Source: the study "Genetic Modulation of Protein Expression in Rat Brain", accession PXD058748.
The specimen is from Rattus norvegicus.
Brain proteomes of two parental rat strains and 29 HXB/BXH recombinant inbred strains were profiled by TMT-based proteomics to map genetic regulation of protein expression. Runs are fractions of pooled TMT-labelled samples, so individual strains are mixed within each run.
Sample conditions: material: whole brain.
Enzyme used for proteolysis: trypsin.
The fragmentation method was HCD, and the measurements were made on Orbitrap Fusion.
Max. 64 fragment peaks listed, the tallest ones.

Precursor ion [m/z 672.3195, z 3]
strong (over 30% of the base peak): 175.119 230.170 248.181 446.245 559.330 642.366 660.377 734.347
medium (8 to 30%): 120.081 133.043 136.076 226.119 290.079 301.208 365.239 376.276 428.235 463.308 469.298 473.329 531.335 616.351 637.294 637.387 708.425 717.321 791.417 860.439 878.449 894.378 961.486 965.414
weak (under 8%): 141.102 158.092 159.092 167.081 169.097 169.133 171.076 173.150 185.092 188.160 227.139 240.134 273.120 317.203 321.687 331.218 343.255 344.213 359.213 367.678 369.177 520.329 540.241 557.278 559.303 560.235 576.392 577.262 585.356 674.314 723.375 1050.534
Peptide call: [TMT6plex]-TDLTMSTAAC[Carbamidomethyl]PPSYDR (99%)
Modifications: a TMT 6/10/11-plex tag on the N-terminus and carbamidomethylation on C10
Elemental formula: C81[13C]4H136N21[15N]O30S2
Calculated mass: 2013.9339 Da
Error: +1.4 ppm
Intensity explained: 64%
Backbone bonds with an ion: 12 of 15
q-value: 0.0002
Precursor neutral mass: 2013.937 Da
Matched peaks:
* 230.170 = whole tag
* 660.377 = b4
* 734.347 = y6
* 446.245 = b2
* 175.119 = y1
* 559.330 = b3
* 642.366 = b4-H2O
* 637.294 = y5
* 791.417 = b5
* 136.076 = Imm-Y
* 961.486 = b7-H2O
* 965.414 = y8
* 860.439 = b6-H2O
* 894.378 = y7
* 428.235 = b2-H2O
* 717.321 = y6-NH3
* 531.335 = a3
* 878.449 = b6
* 133.043 = Imm-C(cam)
* 540.241 = y4
* 158.092 = y1-NH3
* 331.218 = b1
* 367.678 = y6 2+
* 167.081 = int PS-H2O
* 185.092 = int PS
* 560.235 = int PPSYD
* 273.120 = y2-NH3
* 1050.534 = b8